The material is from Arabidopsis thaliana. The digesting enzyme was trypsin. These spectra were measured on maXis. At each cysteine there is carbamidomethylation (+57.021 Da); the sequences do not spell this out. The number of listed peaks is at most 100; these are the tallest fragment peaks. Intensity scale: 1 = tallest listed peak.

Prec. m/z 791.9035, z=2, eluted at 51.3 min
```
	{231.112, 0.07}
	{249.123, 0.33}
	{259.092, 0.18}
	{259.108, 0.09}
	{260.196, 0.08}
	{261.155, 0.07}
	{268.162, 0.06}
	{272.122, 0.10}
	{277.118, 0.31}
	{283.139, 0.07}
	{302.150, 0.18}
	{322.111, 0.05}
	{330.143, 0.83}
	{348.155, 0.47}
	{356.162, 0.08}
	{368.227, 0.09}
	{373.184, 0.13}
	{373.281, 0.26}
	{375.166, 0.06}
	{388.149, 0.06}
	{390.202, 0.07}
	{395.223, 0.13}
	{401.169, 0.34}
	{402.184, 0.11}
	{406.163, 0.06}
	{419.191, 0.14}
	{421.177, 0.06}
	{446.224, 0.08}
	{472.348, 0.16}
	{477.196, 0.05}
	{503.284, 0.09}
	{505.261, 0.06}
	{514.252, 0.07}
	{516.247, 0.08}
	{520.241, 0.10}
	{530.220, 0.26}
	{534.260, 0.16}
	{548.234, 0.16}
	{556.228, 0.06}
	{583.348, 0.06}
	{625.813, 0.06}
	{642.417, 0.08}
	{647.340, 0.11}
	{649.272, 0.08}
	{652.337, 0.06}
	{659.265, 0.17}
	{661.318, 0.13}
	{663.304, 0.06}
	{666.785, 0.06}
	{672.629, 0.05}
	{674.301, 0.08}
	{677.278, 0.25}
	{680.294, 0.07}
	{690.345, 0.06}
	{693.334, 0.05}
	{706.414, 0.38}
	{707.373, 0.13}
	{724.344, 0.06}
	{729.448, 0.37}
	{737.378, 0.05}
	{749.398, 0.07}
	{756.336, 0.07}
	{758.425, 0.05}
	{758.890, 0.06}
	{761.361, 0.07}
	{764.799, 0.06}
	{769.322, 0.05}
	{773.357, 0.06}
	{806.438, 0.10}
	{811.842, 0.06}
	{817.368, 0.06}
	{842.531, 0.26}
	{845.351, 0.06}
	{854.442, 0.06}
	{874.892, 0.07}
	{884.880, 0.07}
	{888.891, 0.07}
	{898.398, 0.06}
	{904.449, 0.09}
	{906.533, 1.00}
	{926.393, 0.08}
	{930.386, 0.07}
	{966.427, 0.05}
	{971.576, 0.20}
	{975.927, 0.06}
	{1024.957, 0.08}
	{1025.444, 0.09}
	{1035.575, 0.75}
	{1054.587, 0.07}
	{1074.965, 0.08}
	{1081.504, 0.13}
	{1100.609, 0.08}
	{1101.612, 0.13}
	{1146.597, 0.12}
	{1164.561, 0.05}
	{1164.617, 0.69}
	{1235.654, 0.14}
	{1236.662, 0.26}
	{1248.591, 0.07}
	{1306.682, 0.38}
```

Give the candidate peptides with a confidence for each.
#1 EFAAEEISSM[+15.9949]VLIK: 0.99

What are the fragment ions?
249.123 a2, 259.092 EE internal, 259.108 b2-H2O, 260.196 y2, 272.122 AAE internal, 277.118 b2, 330.143 b3-H2O, 348.155 b3, 373.281 y3, 401.169 AAEE internal, 419.191 b4, 421.177 SSM[+15.9949]V internal, 472.348 y4, 520.241 a5, 530.220 b5-H2O, 548.234 b5, 642.417 y6-CH4SO, 659.265 b6-H2O, 677.278 b6, 706.414 y6, 729.448 y7-CH4SO, 842.531 y8-CH4SO, 906.533 y8, 971.576 y9-CH4SO, 1035.575 y9, 1146.597 y10-H2O, 1164.617 y10, 1235.654 y11, 1306.682 y12

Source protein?
Heat shock 70 kDa protein 1 (HSP70-1, P22953), residues 117 to 130; it is shared, with other genes numbering 1.

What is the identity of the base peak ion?
The annotation at m/z 906.533 is y8, which stands for the last 8 residues (ISSMVLIK), charge 1+.